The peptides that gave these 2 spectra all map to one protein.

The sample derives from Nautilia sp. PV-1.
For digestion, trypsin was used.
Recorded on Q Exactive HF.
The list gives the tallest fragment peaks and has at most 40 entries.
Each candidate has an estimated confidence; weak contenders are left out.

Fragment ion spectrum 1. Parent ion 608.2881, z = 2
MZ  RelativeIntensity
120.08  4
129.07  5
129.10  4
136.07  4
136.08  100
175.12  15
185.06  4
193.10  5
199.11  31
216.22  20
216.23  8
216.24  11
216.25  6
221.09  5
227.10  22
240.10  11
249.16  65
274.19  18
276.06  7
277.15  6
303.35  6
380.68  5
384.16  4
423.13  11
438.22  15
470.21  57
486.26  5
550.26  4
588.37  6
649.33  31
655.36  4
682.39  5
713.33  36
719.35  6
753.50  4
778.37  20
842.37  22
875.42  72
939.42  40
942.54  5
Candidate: YLPEYM(ox)EVR
Match probability: 0.99
Alternative assignments: none
What each peak is:
Imm-Y	136.08
y7-CH4SO	875.42
a2	249.16
y7²⁺	470.21
y7	939.42
y5	713.33
internal PE-CO	199.11
y5-CH4SO	649.33
internal PE	227.10
y6	842.37
y6-CH4SO	778.37
y2	274.19
y1	175.12
y7-CH4SO²⁺	438.22
b2	277.15
y4-CH4SO	486.26
y4	550.26

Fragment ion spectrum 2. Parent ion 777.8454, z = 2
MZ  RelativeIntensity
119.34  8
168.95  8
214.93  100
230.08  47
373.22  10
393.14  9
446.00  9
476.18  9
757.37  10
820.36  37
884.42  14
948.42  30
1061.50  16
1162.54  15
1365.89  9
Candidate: DNYTLQGNM(ox)EPTR
Match probability: 0.99
Alternative assignments: none
What each peak is:
b2	230.08
y7	820.36
y8	948.42
y9	1061.50
y10	1162.54
y8-CH4SO	884.42
y3	373.22
b4-H2O	476.18
b3	393.14

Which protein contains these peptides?
Uroporphyrinogen decarboxylase (hemE, B9L8M1, Nautilia profundicola).

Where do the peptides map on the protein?
YLPEYMEVR (26-34), DNYTLQGNMEPTR (274-286).

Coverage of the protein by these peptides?
Coverage: 22 of 340 residues, 6%.